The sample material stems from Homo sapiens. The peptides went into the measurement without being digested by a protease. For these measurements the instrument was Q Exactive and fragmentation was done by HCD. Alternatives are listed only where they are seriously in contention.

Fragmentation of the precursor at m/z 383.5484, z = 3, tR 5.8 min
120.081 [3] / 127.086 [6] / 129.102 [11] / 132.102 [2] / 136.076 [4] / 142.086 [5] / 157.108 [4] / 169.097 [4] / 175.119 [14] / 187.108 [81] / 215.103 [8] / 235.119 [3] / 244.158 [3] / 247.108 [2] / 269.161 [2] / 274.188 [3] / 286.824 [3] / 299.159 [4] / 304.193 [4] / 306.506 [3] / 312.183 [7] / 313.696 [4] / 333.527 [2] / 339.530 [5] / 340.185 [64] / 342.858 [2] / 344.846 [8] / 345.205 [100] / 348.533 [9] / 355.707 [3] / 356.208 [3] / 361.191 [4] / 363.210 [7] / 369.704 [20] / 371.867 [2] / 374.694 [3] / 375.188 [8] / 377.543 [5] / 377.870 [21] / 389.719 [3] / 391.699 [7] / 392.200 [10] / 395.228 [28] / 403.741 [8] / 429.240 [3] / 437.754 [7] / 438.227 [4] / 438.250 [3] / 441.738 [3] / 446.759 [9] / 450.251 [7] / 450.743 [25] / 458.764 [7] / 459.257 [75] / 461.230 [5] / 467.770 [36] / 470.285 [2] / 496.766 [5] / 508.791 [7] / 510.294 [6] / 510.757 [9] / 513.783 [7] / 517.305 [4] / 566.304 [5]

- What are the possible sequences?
  DVQYRGRVR [near certain]

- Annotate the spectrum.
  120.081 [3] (?) / 127.086 [6] (?) / 129.102 [11] (?) / 132.102 [2] (?) / 136.076 [4] (imm. Y) / 142.086 [5] (?) / 157.108 [4] (y1-H2O) / 169.097 [4] (?) / 175.119 [14] (y1) / 187.108 [81] (a2) / 215.103 [8] (b2) / 235.119 [3] (?) / 244.158 [3] (y4^2) / 247.108 [2] (?) / 269.161 [2] (?) / 274.188 [3] (y2) / 286.824 [3] (?) / 299.159 [4] (?) / 304.193 [4] (?) / 306.506 [3] (?) / 312.183 [7] (y7^3) / 313.696 [4] (y5-NH3^2) / 333.527 [2] (?) / 339.530 [5] (?) / 340.185 [64] (?) / 342.858 [2] (?) / 344.846 [8] (?) / 345.205 [100] (y8^3) / 348.533 [9] (?) / 355.707 [3] (?) / 356.208 [3] (?) / 361.191 [4] (?) / 363.210 [7] (?) / 369.704 [20] (?) / 371.867 [2] (?) / 374.694 [3] (?) / 375.188 [8] (?) / 377.543 [5] (parent-H2O^3) / 377.870 [21] (parent-NH3^3) / 389.719 [3] (?) / 391.699 [7] (?) / 392.200 [10] (?) / 395.228 [28] (y6-NH3^2) / 403.741 [8] (y6^2) / 429.240 [3] (?) / 437.754 [7] (?) / 438.227 [4] (b7^2) / 438.250 [3] (?) / 441.738 [3] (?) / 446.759 [9] (?) / 450.251 [7] (?) / 450.743 [25] (?) / 458.764 [7] (?) / 459.257 [75] (y7-NH3^2) / 461.230 [5] (?) / 467.770 [36] (y7^2) / 470.285 [2] (y4-NH3) / 496.766 [5] (?) / 508.791 [7] (y8-NH3^2) / 510.294 [6] (?) / 510.757 [9] (?) / 513.783 [7] (?) / 517.305 [4] (y8^2) / 566.304 [5] (?)